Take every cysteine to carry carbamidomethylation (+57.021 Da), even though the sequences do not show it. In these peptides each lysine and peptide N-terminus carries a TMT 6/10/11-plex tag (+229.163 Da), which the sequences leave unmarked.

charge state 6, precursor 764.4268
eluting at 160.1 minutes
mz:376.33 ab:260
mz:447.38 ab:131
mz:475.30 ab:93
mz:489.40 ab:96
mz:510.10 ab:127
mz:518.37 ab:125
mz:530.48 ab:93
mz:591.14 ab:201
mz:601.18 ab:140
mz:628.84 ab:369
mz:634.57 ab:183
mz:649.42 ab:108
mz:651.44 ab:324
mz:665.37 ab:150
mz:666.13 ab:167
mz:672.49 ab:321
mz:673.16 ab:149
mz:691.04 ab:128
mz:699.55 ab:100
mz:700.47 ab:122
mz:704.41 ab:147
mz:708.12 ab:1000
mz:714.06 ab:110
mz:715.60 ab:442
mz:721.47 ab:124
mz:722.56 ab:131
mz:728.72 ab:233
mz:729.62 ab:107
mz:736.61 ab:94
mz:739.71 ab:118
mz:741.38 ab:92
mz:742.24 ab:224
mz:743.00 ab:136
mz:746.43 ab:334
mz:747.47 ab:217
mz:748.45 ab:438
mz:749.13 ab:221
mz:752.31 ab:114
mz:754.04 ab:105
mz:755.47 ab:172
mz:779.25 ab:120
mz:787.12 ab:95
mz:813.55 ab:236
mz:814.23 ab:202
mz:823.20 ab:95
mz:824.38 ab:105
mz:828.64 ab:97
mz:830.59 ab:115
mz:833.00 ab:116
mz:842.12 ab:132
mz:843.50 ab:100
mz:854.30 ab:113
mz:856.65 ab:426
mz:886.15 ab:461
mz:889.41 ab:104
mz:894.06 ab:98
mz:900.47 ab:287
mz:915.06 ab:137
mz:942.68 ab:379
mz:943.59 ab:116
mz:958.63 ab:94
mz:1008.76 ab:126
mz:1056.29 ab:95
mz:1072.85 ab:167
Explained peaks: 376.33 is y1; 447.38 is y2; 518.37 is y3; 530.48 is b5(2+); 651.44 is b7(2+); 708.12 is b8(2+); 813.55 is b3-H2O or y18(3+); 828.64 is b10(2+); 843.50 is y6; 856.65 is y19(3+); 886.15 is b11(2+); 942.68 is b12(2+); 1072.85 is b14(2+)
Best hit: DKEIDLELLQDLMEVDIDPLDIDLEKDPLAAK - 99%
Mods: only the fixed ones
Calculated mass: 4580.5210 Da
Precursor mass error: -0.8 ppm
Backbone bonds with an ion: 12 of 31
From protein: Dual E2 ubiquitin-conjugating enzyme/E3 ubiquitin-protein ligase BIRC6 (BIRC6, Q9NR09)
Location: 2480-2511
Protein's organism: Homo sapiens
Precursor neutral mass: 4580.517 Da
Order taken from the database: D1-D5, L6-E7, L9-Q10, V15-K26, D27-L29

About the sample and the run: Species: Homo sapiens. The sample was digested using trypsin. Tandem mass spectra were obtained on Orbitrap Fusion Lumos by means of CID fragmentation. The fragment scans are low resolution (about ±0.5 m/z).